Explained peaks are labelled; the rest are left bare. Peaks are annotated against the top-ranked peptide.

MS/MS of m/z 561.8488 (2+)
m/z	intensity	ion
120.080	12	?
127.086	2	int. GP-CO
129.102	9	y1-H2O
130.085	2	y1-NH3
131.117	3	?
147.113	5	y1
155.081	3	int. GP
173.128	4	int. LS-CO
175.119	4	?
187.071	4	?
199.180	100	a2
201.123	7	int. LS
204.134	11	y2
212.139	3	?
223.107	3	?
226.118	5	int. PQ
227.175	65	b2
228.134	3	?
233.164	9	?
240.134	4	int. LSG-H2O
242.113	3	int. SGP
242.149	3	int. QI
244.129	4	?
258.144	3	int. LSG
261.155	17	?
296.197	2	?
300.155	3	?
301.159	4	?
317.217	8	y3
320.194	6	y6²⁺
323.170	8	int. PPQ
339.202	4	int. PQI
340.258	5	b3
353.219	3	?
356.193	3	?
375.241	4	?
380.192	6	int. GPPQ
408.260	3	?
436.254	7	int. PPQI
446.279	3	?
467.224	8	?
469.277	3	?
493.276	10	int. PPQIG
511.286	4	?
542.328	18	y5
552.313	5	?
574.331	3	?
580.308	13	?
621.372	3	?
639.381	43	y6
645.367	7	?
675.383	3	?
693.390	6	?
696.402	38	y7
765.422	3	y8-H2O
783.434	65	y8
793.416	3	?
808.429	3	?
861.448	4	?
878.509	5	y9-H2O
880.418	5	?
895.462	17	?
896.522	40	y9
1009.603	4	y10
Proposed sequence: LLLSGPPQIGK
ID confidence: very strong, 99%
Molecular formula: C52H91N13O14
Bond coverage: 9 of 10
From protein: Protein GREB1 (GREB1, Q4ZG55)
Neutral mass: 1121.683 Da
Residues whose order the peaks leave open: P7-Q8

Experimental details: Sampled organism(s): Homo sapiens. Sample conditions: clinical group: histologically normal; time: adult; material: ovary; extract: basic reversed-phase peptide fractionation; method: basic reversed-phase fractionation, LTQ Orbitrap Elite; fraction: 05. Digested with trypsin. MS/MS fragmentation: HCD.